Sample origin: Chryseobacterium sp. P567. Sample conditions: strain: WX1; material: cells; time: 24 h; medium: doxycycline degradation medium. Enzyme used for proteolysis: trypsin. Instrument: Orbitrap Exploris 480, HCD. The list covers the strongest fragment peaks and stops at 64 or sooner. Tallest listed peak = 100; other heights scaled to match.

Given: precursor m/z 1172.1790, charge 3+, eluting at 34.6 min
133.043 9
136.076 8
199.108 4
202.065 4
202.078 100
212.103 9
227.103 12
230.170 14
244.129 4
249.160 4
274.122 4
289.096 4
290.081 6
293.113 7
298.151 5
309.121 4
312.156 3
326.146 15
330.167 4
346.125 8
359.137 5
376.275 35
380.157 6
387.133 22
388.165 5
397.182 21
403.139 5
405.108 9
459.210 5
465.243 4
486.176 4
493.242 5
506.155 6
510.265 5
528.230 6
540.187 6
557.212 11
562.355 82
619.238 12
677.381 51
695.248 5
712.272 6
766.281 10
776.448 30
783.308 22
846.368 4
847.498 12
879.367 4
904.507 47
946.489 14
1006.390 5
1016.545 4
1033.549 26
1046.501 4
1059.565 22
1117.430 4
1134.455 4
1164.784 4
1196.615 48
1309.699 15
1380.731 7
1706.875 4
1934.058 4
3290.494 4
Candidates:
#1 ITDEC[Carbamidomethyl]INC[Carbamidomethyl]GAC[Carbamidomethyl]EPEC[Carbamidomethyl]PNNAIYEGAVDWK[TMT6plex]	99%
Error: +0.1 ppm
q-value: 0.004
Observed mass: 3513.515 Da
Residues whose order the peaks leave open: I1-D3, I6-N7, G9-A10, C11-E12, P13-N18, G23-A24
Explained peaks: y2 562.355; y3 677.381; y8 1196.615; y6 904.507; y1 376.275; y4 776.448; y7 1033.549; C[Carbamidomethyl]EP internal 387.133; PNNA internal 397.182; y9 1309.699; PNN internal 326.146; whole tag 230.170; b5 619.238; EP internal 227.103; PN internal 212.103; imm(C(cam)) 133.043; DEC[Carbamidomethyl] internal 405.108; imm(Y) 136.076; TDE internal 346.125; YE internal 293.113; y10 1380.731; PEC[Carbamidomethyl]PNN internal 712.272; EC[Carbamidomethyl] internal 290.081; TDEC[Carbamidomethyl] internal 506.155; PNNAI internal 510.265; C[Carbamidomethyl]IN internal 388.165; b8 1006.390; b4 459.210; NC[Carbamidomethyl]GA internal 403.139; b3 330.167; C[Carbamidomethyl]PNN internal 486.176; b7 846.368; b10-NH3 1117.430; C[Carbamidomethyl]GA internal 289.096; C[Carbamidomethyl]I internal 274.122; b10 1134.455; y16++ 1046.501; EP-CO internal 199.108; b3-H2O 312.156